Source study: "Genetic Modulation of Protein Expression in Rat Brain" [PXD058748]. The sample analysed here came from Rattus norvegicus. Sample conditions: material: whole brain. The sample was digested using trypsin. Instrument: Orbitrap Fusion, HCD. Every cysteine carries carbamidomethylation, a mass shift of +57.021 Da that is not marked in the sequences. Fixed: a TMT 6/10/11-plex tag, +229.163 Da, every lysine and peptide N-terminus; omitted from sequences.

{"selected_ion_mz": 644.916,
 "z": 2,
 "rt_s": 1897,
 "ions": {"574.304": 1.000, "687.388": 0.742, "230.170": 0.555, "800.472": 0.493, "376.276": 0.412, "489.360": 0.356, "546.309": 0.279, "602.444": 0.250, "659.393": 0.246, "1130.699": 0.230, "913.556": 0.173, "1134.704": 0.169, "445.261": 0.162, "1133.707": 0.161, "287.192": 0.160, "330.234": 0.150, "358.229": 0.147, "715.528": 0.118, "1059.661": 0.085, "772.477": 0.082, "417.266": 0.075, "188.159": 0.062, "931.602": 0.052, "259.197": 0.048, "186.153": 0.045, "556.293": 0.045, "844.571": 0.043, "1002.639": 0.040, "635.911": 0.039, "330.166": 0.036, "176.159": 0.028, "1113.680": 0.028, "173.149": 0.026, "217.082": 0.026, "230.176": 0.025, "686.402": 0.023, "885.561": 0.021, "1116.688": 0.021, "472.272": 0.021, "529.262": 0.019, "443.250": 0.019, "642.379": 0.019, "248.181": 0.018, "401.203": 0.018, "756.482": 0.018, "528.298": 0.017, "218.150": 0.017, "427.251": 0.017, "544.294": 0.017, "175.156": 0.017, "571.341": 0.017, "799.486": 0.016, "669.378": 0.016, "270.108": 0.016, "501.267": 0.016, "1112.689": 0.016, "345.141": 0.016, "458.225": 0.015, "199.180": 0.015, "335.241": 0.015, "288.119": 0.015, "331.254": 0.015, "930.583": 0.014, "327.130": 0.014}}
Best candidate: GASEILLK
ID confidence: 50%
Close rivals: GASEIILK - 50%
Assigned peaks for the leading candidate: 376.276 y1+ | 489.360 y2+ | 602.444 y3+ | 715.528 y4+ | 844.571 y5+ | 931.602 y6+ | 1002.639 y7+ | 287.192 b1+ | 358.229 b2+ | 445.261 b3+ | 574.304 b4+ | 687.388 b5+ | 800.472 b6+ | 913.556 b7+ | 427.251 b3-H2O+ | 556.293 b4-H2O+ | 669.378 b5-H2O+ | 259.197 a1+ | 330.234 a2+ | 417.266 a3+ | 546.309 a4+ | 659.393 a5+ | 772.477 a6+ | 885.561 a7+ | 635.911 precursor-H2O++ | 217.082 int. SE | 270.108 int. ASE-H2O | 288.119 int. ASE | 330.166 int. SEI | 401.203 int. ASEI | 443.250 int. SEIL | 230.170 whole tag